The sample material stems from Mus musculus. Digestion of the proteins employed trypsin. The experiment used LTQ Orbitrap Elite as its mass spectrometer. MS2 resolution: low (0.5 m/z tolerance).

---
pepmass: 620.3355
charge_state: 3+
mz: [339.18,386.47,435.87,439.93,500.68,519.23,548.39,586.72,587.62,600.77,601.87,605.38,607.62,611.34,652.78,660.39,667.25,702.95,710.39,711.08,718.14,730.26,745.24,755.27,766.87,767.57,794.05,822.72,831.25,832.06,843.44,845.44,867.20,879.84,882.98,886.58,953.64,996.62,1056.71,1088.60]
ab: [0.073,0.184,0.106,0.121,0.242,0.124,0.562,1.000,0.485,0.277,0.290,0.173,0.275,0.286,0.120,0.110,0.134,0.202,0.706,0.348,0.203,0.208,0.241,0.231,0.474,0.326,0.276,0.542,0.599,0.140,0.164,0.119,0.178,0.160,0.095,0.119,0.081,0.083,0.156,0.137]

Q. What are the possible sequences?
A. TPQISMSDIDLNVK[+8.0142]GPK[+8.0142]
Certainty: 99%

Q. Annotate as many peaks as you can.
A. 586.72 is y16+++; 710.39 is y13++; 831.25 is y15++; 766.87 is y14++; 500.68 is y9++; 745.24 is b7+; 386.47 is y7++; 879.84 is y16++; 1088.60 is b10+; 667.25 is y12++; 886.58 is y8+

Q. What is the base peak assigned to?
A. m/z: 586.72 | Ion: y16+++ | Description: the last 16 residues (PQISMSDIDLNVKGPK), charge 3+

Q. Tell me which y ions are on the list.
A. y7, y8, y9, y12, y13, y14, y15 and y16.

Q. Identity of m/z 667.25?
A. The identity of the m/z 667.25 peak is y12++: the last 12 residues (MSDIDLNVKGPK), charge 2+.